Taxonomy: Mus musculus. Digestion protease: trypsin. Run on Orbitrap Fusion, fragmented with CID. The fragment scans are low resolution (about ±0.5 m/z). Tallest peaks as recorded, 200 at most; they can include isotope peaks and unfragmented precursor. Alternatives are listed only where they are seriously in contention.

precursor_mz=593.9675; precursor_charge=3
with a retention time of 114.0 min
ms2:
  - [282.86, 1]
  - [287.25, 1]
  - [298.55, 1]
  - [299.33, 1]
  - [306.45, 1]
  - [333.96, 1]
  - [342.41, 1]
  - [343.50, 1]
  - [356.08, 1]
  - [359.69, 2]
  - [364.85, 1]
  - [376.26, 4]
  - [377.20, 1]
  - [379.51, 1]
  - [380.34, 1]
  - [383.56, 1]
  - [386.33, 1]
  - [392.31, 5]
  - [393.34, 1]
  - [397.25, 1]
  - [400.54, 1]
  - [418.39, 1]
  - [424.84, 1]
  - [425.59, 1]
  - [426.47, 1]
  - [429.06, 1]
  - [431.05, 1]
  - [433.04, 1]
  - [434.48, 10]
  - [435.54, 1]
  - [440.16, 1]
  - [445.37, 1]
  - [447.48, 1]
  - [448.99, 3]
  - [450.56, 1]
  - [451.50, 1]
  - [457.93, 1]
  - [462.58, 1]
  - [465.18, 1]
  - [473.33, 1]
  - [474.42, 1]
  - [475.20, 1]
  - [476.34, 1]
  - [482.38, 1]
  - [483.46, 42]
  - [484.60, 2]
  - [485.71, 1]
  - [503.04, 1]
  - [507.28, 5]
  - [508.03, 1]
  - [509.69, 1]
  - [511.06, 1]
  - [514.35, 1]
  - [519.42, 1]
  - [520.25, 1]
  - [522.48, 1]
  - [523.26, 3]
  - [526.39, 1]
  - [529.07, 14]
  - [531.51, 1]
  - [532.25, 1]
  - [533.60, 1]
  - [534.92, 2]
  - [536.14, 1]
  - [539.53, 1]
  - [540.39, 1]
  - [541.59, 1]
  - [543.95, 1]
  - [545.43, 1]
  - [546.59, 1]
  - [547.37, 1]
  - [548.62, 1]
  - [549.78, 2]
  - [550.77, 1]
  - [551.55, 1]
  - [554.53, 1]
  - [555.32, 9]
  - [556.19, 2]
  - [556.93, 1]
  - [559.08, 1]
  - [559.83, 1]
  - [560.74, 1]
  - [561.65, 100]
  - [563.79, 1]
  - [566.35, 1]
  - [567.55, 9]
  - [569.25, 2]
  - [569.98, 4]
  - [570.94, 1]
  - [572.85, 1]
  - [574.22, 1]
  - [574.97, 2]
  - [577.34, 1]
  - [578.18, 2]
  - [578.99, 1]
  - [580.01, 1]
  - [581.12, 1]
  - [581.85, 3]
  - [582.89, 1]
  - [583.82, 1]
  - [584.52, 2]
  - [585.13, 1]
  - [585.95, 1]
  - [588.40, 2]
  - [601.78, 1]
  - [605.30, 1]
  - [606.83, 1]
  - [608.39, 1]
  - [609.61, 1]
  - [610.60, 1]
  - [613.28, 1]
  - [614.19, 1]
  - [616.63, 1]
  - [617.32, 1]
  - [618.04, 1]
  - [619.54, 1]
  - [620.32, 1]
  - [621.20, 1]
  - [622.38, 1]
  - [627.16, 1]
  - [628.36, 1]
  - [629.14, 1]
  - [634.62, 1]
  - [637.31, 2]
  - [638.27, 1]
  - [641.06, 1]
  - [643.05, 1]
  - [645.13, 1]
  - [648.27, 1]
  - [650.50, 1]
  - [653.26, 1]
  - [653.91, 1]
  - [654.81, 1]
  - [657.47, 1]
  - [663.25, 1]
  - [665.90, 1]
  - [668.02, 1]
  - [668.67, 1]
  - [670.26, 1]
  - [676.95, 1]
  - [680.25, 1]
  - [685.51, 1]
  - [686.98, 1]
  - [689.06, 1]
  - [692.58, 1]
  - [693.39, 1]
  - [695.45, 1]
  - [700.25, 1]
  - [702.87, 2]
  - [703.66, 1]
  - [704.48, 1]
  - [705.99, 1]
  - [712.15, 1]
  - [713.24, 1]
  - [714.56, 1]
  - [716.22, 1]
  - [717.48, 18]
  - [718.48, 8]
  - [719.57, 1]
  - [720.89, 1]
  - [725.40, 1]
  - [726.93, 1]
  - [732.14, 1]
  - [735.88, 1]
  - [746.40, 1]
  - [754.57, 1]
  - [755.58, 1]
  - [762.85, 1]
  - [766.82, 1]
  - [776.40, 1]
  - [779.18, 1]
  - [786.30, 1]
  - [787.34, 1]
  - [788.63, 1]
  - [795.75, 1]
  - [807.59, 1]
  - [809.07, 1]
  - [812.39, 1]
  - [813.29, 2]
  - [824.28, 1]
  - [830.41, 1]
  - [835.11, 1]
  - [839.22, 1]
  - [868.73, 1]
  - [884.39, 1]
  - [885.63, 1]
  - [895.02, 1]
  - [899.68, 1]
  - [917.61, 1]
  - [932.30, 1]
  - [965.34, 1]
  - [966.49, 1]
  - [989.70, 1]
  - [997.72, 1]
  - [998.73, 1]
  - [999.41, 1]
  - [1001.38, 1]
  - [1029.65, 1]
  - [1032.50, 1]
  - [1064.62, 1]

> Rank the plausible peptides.
* [TMT6plex]-S[Phospho]TERLS[Phospho]PLMK[TMT6plex] | probable
* [TMT6plex]-ST[Phospho]ERLS[Phospho]PLMK[TMT6plex] | outside chance
Positional isomers that this scan does not fully resolve.

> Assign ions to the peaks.
376.26 is y1; 507.28 is y2; 717.48 is y4; 392.31 is b4^2+; 448.99 is b5^2+; 637.31 is b8^2+; 483.46 is b6-H3PO4^2+; 523.26 is b6-H2O^2+; 561.65 is precursor-H3PO4^3+; 377.20 is y1 M+1; 718.48 is y4 M+1

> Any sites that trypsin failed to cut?
1, on the C-terminal side of R4.

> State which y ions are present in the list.
y1, y2 and y4.